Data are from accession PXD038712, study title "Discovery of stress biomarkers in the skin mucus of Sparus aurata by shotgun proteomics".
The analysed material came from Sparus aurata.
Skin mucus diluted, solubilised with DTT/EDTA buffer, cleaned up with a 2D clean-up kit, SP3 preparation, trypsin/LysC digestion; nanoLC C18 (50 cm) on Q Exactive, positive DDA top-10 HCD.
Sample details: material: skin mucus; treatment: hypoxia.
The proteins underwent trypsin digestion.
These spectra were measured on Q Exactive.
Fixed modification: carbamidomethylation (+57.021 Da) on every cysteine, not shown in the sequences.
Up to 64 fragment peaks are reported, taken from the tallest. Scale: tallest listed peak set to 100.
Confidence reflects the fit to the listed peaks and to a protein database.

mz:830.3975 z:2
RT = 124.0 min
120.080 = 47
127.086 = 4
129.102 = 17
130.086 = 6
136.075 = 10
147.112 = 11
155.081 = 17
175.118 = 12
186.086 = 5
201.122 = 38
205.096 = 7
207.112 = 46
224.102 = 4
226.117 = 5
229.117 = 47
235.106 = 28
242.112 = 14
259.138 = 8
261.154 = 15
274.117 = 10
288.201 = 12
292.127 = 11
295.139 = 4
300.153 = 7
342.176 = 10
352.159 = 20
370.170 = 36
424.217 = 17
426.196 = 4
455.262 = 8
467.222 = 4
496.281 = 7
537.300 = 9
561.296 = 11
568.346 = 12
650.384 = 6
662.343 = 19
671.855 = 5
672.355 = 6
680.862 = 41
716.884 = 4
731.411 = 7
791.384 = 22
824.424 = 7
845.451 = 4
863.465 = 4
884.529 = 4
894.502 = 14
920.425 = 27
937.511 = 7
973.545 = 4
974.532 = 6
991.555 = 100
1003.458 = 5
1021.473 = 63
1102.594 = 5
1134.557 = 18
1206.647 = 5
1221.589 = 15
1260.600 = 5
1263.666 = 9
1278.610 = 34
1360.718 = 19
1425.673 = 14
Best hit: SFFGSLTEETGSELR 99%
PTMs: none
Chemical formula: C72H110N18O27
Error: +1.0 ppm
Matched intensity: 40%
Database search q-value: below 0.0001
Precursor neutral mass: 1658.780 Da
Order taken from the database: S1-F2, G11-E13
What each peak is:
y1+ 175.118
y2+ 288.201
y5+ 561.296
y6+ 662.343
y7+ 791.384
y8+ 920.425
y9+ 1021.473
y10+ 1134.557
y11+ 1221.589
y12+ 1278.610
y13+ 1425.673
b2+ 235.106
y9-H2O+ 1003.458
y12-H2O+ 1260.600
a2+ 207.112
internal-FGS-H2O 274.117
internal-FGS 292.127
immonium F 120.080
Probably co-isolated: DLAPGSQPPFLLYNK (2+, m/z 830.44): y1+ 147.112, b2+ 229.117, y2+ 261.154, b3+ 300.153, y3+ 424.217, y4+ 537.300, y5+ 650.384, y7+ 894.502, y8+ 991.555, y10+ 1206.647, y11+ 1263.666, y12+ 1360.718